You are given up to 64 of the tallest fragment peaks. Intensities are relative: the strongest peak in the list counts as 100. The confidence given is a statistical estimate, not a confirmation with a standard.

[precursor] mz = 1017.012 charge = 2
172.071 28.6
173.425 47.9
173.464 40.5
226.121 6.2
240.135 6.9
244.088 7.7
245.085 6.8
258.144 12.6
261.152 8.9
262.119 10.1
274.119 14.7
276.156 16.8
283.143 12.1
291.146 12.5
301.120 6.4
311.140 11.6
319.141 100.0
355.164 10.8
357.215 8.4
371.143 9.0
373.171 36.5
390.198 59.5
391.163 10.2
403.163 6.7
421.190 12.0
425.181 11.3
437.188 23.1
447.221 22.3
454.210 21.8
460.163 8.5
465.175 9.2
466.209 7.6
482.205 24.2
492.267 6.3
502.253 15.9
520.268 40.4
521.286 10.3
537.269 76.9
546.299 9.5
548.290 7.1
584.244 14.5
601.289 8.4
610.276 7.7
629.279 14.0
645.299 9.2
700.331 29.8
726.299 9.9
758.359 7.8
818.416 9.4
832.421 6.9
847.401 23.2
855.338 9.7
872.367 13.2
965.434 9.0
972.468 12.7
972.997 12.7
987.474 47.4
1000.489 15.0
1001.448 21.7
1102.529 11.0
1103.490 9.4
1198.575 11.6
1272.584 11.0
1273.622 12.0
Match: IDKYLQGIDPTNEVGNEK (fairly confident)
Chemical formula: C88H141N23O32
Calculated monoisotopic mass: 2032.0113 Da
Explained intensity: 23%
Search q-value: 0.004
Neutral mass: 2032.009 Da
Matched peaks: [(258.144, "y2-H2O"), (276.156, "y2"), (357.215, "b3"), (373.171, "y3-NH3"), (390.198, "y3"), (447.221, "y4"), (520.268, "b4"), (546.299, "y5"), (987.474, "y9"), (1198.575, "y11-NH3")]

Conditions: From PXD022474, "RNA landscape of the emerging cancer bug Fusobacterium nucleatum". Species sampled: Fusobacterium nucleatum subsp. nucleatum ATCC 23726. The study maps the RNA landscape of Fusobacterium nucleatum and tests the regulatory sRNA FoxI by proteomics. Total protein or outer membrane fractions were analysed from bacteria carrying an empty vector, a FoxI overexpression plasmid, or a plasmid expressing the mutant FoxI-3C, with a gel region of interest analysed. Conditions of this sample: strain: ATCC 23726. Cleaved with trypsin. Instrument: Orbitrap Fusion; fragmentation: HCD.